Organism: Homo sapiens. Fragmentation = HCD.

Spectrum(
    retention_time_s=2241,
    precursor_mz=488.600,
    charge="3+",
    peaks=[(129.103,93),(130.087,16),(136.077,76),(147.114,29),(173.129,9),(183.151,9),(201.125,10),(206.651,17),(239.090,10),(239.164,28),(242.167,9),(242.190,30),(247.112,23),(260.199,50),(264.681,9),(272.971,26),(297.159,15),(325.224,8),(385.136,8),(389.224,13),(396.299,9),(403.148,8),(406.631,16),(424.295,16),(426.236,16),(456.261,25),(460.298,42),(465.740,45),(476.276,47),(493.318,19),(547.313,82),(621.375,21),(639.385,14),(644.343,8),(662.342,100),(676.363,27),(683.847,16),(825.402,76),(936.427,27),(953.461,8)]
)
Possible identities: {"LKTPAQYDASELK": "99%"}
Modifications: none | Formula: C65H106N16O22 | Theoretical neutral mass: 1462.7668 Da | Cleavages seen: 8 of 12 | Order not fixed by the main ion series: L1-K2, T3-A5, S10-E11
Peak identities: 147.114 y1; 260.199 y2; 476.276 y4; 547.313 y5; 662.342 y6; 825.402 y7; 953.461 y8; 242.190 b2; 639.385 b6; 129.103 y1-18; 130.087 y1-17; 936.427 y8-17; 325.224 b3-18; 493.318 b5-18; 621.375 b6-18; 297.159 internal-PAQ; 403.148 internal-DASE; 136.077 Imm-Y